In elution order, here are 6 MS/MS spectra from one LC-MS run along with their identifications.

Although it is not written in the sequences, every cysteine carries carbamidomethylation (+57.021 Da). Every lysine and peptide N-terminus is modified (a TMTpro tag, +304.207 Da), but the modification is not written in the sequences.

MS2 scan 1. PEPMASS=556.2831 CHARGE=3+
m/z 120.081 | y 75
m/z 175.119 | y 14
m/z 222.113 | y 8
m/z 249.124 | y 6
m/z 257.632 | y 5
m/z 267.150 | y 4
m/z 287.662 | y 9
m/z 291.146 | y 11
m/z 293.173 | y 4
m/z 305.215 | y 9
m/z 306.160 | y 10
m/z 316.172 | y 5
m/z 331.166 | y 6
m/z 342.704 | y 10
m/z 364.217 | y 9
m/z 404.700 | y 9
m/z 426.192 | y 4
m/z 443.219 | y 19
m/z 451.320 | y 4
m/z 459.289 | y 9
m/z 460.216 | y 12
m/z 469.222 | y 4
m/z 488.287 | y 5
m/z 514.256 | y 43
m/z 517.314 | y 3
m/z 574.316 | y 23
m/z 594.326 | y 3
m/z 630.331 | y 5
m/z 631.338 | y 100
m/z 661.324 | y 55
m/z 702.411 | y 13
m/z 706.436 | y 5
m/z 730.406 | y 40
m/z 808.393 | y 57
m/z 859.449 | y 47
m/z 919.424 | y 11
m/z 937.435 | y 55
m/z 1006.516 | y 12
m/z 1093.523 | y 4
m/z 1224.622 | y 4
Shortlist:
#1 PGDGVEFFAHMR - near certain
Peak assignments:
m/z 120.081 | y 75 | label F immonium
m/z 175.119 | y 14 | label y1
m/z 222.113 | y 8 | label y3^2
m/z 249.124 | y 6 | label n/a
m/z 257.632 | y 5 | label y4^2
m/z 267.150 | y 4 | label n/a
m/z 287.662 | y 9 | label n/a
m/z 291.146 | y 11 | label n/a
m/z 293.173 | y 4 | label n/a
m/z 305.215 | y 9 | label tag ion
m/z 306.160 | y 10 | label y2
m/z 316.172 | y 5 | label n/a
m/z 331.166 | y 6 | label y5^2
m/z 342.704 | y 10 | label n/a
m/z 364.217 | y 9 | label n/a
m/z 404.700 | y 9 | label y6^2
m/z 426.192 | y 4 | label y3-NH3
m/z 443.219 | y 19 | label y3
m/z 451.320 | y 4 | label n/a
m/z 459.289 | y 9 | label b2
m/z 460.216 | y 12 | label y7-H2O^2
m/z 469.222 | y 4 | label y7^2
m/z 488.287 | y 5 | label n/a
m/z 514.256 | y 43 | label y4
m/z 517.314 | y 3 | label n/a
m/z 574.316 | y 23 | label b3
m/z 594.326 | y 3 | label n/a
m/z 630.331 | y 5 | label n/a
m/z 631.338 | y 100 | label b4
m/z 661.324 | y 55 | label y5
m/z 702.411 | y 13 | label a5
m/z 706.436 | y 5 | label n/a
m/z 730.406 | y 40 | label b5
m/z 808.393 | y 57 | label y6
m/z 859.449 | y 47 | label b6
m/z 919.424 | y 11 | label y7-H2O
m/z 937.435 | y 55 | label y7
m/z 1006.516 | y 12 | label b7
m/z 1093.523 | y 4 | label y9
m/z 1224.622 | y 4 | label b9

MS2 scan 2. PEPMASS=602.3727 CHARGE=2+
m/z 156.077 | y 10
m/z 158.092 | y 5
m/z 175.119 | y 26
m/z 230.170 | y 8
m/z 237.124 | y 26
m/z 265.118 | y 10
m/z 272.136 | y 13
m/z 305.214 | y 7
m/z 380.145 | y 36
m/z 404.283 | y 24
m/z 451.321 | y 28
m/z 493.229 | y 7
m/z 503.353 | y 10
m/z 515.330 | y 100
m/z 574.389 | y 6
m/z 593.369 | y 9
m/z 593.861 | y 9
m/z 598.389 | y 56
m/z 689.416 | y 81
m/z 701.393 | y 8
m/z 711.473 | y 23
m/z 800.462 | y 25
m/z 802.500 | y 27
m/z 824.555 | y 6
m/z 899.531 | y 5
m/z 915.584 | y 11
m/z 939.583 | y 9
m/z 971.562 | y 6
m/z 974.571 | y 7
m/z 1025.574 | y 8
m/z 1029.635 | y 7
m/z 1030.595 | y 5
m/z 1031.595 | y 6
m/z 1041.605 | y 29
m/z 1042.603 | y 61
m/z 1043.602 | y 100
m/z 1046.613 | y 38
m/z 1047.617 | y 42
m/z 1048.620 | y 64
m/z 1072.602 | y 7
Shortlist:
#1 VVADLLNR - near certain
Peak assignments:
m/z 156.077 | y 10 | label n/a
m/z 158.092 | y 5 | label y1-NH3
m/z 175.119 | y 26 | label y1
m/z 230.170 | y 8 | label n/a
m/z 237.124 | y 26 | label n/a
m/z 265.118 | y 10 | label n/a
m/z 272.136 | y 13 | label y2-NH3
m/z 305.214 | y 7 | label tag ion
m/z 380.145 | y 36 | label n/a
m/z 404.283 | y 24 | label b1
m/z 451.321 | y 28 | label n/a
m/z 493.229 | y 7 | label n/a
m/z 503.353 | y 10 | label b2
m/z 515.330 | y 100 | label y4
m/z 574.389 | y 6 | label b3
m/z 593.369 | y 9 | label p-H2O^2
m/z 593.861 | y 9 | label p-NH3^2
m/z 598.389 | y 56 | label n/a
m/z 689.416 | y 81 | label b4
m/z 701.393 | y 8 | label y6
m/z 711.473 | y 23 | label n/a
m/z 800.462 | y 25 | label y7
m/z 802.500 | y 27 | label b5
m/z 824.555 | y 6 | label n/a
m/z 899.531 | y 5 | label n/a
m/z 915.584 | y 11 | label b6
m/z 939.583 | y 9 | label n/a
m/z 971.562 | y 6 | label n/a
m/z 974.571 | y 7 | label n/a
m/z 1025.574 | y 8 | label n/a
m/z 1029.635 | y 7 | label b7
m/z 1030.595 | y 5 | label n/a
m/z 1031.595 | y 6 | label n/a
m/z 1041.605 | y 29 | label n/a
m/z 1042.603 | y 61 | label n/a
m/z 1043.602 | y 100 | label n/a
m/z 1046.613 | y 38 | label n/a
m/z 1047.617 | y 42 | label n/a
m/z 1048.620 | y 64 | label n/a
m/z 1072.602 | y 7 | label n/a

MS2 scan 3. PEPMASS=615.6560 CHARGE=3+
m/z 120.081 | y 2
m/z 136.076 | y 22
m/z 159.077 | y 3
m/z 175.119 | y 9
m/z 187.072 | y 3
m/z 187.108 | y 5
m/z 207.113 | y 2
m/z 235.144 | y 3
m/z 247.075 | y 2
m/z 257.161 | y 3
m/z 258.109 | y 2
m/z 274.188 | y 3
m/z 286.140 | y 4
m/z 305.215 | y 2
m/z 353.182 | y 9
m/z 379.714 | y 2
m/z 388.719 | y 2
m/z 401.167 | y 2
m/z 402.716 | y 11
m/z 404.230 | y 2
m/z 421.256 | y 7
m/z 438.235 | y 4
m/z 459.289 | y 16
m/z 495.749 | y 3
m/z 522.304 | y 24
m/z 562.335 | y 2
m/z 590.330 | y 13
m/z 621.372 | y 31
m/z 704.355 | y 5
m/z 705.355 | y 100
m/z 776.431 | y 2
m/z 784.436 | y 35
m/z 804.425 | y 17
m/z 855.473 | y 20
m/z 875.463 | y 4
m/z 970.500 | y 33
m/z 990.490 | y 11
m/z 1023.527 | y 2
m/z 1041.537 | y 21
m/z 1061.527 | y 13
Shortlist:
#1 PGMDVADAYVTFVR - near certain
Peak assignments:
m/z 120.081 | y 2 | label F immonium
m/z 136.076 | y 22 | label Y immonium
m/z 159.077 | y 3 | label AD-CO internal
m/z 175.119 | y 9 | label y1
m/z 187.072 | y 3 | label AD internal
m/z 187.108 | y 5 | label n/a
m/z 207.113 | y 2 | label n/a
m/z 235.144 | y 3 | label n/a
m/z 247.075 | y 2 | label MD internal
m/z 257.161 | y 3 | label y2-NH3
m/z 258.109 | y 2 | label ADA internal
m/z 274.188 | y 3 | label y2
m/z 286.140 | y 4 | label DVA internal
m/z 305.215 | y 2 | label tag ion
m/z 353.182 | y 9 | label n/a
m/z 379.714 | y 2 | label n/a
m/z 388.719 | y 2 | label n/a
m/z 401.167 | y 2 | label DVAD internal
m/z 402.716 | y 11 | label n/a
m/z 404.230 | y 2 | label y3-NH3
m/z 421.256 | y 7 | label y3
m/z 438.235 | y 4 | label n/a
m/z 459.289 | y 16 | label b2
m/z 495.749 | y 3 | label n/a
m/z 522.304 | y 24 | label y4
m/z 562.335 | y 2 | label a3
m/z 590.330 | y 13 | label b3
m/z 621.372 | y 31 | label y5
m/z 704.355 | y 5 | label n/a
m/z 705.355 | y 100 | label b4
m/z 776.431 | y 2 | label a5
m/z 784.436 | y 35 | label y6
m/z 804.425 | y 17 | label b5
m/z 855.473 | y 20 | label y7
m/z 875.463 | y 4 | label b6
m/z 970.500 | y 33 | label y8
m/z 990.490 | y 11 | label b7
m/z 1023.527 | y 2 | label y9-H2O
m/z 1041.537 | y 21 | label y9
m/z 1061.527 | y 13 | label b8

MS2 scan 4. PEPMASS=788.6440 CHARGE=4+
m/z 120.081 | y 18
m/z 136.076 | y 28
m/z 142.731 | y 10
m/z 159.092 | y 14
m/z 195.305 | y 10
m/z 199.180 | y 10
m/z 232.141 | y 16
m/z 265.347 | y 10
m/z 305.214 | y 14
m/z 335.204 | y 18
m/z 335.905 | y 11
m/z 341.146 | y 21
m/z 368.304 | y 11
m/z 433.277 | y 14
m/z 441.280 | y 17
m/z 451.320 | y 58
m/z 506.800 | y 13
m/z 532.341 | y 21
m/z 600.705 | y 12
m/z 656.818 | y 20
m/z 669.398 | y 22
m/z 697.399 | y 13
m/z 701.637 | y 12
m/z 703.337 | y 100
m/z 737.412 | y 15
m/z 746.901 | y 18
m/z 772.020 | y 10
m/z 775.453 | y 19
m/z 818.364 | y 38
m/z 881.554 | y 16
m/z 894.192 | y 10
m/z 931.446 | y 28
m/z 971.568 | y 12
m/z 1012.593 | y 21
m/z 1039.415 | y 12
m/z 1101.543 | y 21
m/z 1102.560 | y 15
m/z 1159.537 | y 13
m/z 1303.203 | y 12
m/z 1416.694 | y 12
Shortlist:
#1 AGVHIVMPGYYSPENMGLLDPATSDGR - very likely
Peak assignments:
m/z 120.081 | y 18 | label n/a
m/z 136.076 | y 28 | label Y immonium
m/z 142.731 | y 10 | label n/a
m/z 159.092 | y 14 | label n/a
m/z 195.305 | y 10 | label n/a
m/z 199.180 | y 10 | label n/a
m/z 232.141 | y 16 | label y2
m/z 265.347 | y 10 | label n/a
m/z 305.214 | y 14 | label tag ion
m/z 335.204 | y 18 | label b4^2
m/z 335.905 | y 11 | label n/a
m/z 341.146 | y 21 | label PEN internal
m/z 368.304 | y 11 | label n/a
m/z 433.277 | y 14 | label b2
m/z 441.280 | y 17 | label b6^2
m/z 451.320 | y 58 | label n/a
m/z 506.800 | y 13 | label b7^2
m/z 532.341 | y 21 | label b3
m/z 600.705 | y 12 | label n/a
m/z 656.818 | y 20 | label n/a
m/z 669.398 | y 22 | label b4
m/z 697.399 | y 13 | label n/a
m/z 701.637 | y 12 | label n/a
m/z 703.337 | y 100 | label y7
m/z 737.412 | y 15 | label n/a
m/z 746.901 | y 18 | label b11^2
m/z 772.020 | y 10 | label n/a
m/z 775.453 | y 19 | label n/a
m/z 818.364 | y 38 | label y8
m/z 881.554 | y 16 | label b6
m/z 894.192 | y 10 | label n/a
m/z 931.446 | y 28 | label y9
m/z 971.568 | y 12 | label n/a
m/z 1012.593 | y 21 | label b7
m/z 1039.415 | y 12 | label n/a
m/z 1101.543 | y 21 | label y11
m/z 1102.560 | y 15 | label n/a
m/z 1159.537 | y 13 | label n/a
m/z 1303.203 | y 12 | label n/a
m/z 1416.694 | y 12 | label n/a

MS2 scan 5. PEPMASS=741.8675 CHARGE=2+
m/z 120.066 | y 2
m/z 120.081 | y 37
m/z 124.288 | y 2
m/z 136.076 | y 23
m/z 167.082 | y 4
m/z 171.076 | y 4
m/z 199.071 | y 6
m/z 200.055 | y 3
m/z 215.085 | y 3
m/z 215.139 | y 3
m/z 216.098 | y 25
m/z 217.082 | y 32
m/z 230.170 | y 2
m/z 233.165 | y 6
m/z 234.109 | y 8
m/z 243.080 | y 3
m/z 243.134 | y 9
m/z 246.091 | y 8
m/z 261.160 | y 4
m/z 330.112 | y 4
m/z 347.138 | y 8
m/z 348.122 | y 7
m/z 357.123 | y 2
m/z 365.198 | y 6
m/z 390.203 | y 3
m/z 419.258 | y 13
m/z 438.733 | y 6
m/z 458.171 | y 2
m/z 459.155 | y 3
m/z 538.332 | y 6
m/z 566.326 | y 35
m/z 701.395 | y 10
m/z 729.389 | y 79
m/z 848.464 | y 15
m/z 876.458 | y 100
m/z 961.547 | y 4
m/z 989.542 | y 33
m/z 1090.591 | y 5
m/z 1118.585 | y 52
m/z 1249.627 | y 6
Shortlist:
#1 NFYFLEMNT - near certain
Peak assignments:
m/z 120.066 | y 2 | label y1
m/z 120.081 | y 37 | label F immonium
m/z 124.288 | y 2 | label n/a
m/z 136.076 | y 23 | label Y immonium
m/z 167.082 | y 4 | label n/a
m/z 171.076 | y 4 | label n/a
m/z 199.071 | y 6 | label n/a
m/z 200.055 | y 3 | label n/a
m/z 215.085 | y 3 | label n/a
m/z 215.139 | y 3 | label LE-CO internal
m/z 216.098 | y 25 | label y2-H2O
m/z 217.082 | y 32 | label y2-NH3
m/z 230.170 | y 2 | label n/a
m/z 233.165 | y 6 | label FL-CO internal
m/z 234.109 | y 8 | label y2
m/z 243.080 | y 3 | label n/a
m/z 243.134 | y 9 | label LE internal
m/z 246.091 | y 8 | label MN internal
m/z 261.160 | y 4 | label FL internal
m/z 330.112 | y 4 | label n/a
m/z 347.138 | y 8 | label y3-H2O
m/z 348.122 | y 7 | label y3-NH3
m/z 357.123 | y 2 | label n/a
m/z 365.198 | y 6 | label n/a
m/z 390.203 | y 3 | label FLE internal
m/z 419.258 | y 13 | label b1
m/z 438.733 | y 6 | label n/a
m/z 458.171 | y 2 | label n/a
m/z 459.155 | y 3 | label n/a
m/z 538.332 | y 6 | label a2
m/z 566.326 | y 35 | label b2
m/z 701.395 | y 10 | label a3
m/z 729.389 | y 79 | label b3
m/z 848.464 | y 15 | label a4
m/z 876.458 | y 100 | label b4
m/z 961.547 | y 4 | label a5
m/z 989.542 | y 33 | label b5
m/z 1090.591 | y 5 | label a6
m/z 1118.585 | y 52 | label b6
m/z 1249.627 | y 6 | label b7

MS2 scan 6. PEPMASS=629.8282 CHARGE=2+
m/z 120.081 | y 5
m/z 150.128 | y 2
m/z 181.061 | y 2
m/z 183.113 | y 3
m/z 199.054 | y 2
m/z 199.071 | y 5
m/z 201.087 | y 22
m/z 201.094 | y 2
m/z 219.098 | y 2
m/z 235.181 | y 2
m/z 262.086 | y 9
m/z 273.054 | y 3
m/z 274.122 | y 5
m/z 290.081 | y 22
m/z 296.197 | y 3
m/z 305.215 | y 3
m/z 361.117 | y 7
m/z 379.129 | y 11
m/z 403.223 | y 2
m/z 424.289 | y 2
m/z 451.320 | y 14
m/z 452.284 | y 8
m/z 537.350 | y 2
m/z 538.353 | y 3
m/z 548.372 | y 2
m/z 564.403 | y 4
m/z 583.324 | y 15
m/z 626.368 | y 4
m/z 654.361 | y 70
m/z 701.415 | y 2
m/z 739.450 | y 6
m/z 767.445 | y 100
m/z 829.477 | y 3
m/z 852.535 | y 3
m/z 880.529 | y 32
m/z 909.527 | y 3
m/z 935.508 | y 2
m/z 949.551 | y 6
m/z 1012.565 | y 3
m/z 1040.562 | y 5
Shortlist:
#1 FMALICEA - near certain
Peak assignments:
m/z 120.081 | y 5 | label F immonium
m/z 150.128 | y 2 | label n/a
m/z 181.061 | y 2 | label n/a
m/z 183.113 | y 3 | label n/a
m/z 199.054 | y 2 | label n/a
m/z 199.071 | y 5 | label n/a
m/z 201.087 | y 22 | label y2-H2O
m/z 201.094 | y 2 | label n/a
m/z 219.098 | y 2 | label y2
m/z 235.181 | y 2 | label n/a
m/z 262.086 | y 9 | label CE-CO internal
m/z 273.054 | y 3 | label n/a
m/z 274.122 | y 5 | label IC internal
m/z 290.081 | y 22 | label CE internal
m/z 296.197 | y 3 | label n/a
m/z 305.215 | y 3 | label tag ion
m/z 361.117 | y 7 | label y3-H2O
m/z 379.129 | y 11 | label y3
m/z 403.223 | y 2 | label n/a
m/z 424.289 | y 2 | label a1
m/z 451.320 | y 14 | label n/a
m/z 452.284 | y 8 | label b1
m/z 537.350 | y 2 | label n/a
m/z 538.353 | y 3 | label n/a
m/z 548.372 | y 2 | label n/a
m/z 564.403 | y 4 | label n/a
m/z 583.324 | y 15 | label b2
m/z 626.368 | y 4 | label a3
m/z 654.361 | y 70 | label b3
m/z 701.415 | y 2 | label n/a
m/z 739.450 | y 6 | label a4
m/z 767.445 | y 100 | label b4
m/z 829.477 | y 3 | label n/a
m/z 852.535 | y 3 | label a5
m/z 880.529 | y 32 | label b5
m/z 909.527 | y 3 | label n/a
m/z 935.508 | y 2 | label n/a
m/z 949.551 | y 6 | label n/a
m/z 1012.565 | y 3 | label a6
m/z 1040.562 | y 5 | label b6

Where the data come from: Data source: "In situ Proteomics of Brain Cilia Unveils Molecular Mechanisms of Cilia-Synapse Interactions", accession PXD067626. Sample from Mus musculus. The digest was prepared with trypsin. Precursor fragmentation: HCD.